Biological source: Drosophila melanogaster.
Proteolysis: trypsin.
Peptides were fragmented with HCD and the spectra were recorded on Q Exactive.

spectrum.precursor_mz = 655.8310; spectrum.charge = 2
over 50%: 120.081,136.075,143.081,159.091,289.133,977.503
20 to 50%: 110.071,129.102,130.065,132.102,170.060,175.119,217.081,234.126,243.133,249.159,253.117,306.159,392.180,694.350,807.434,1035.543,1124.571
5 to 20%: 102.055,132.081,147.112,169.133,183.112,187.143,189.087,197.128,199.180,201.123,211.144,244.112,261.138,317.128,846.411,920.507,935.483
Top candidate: WFGGRPVYSEL
Conf.: 75%
Assigned peaks:
102.06,Imm-E
120.08,Imm-F
132.10,y1
136.08,Imm-Y
159.09,Imm-W
243.13,y2-H2O
306.16,a2
977.50,y9
1124.57,y10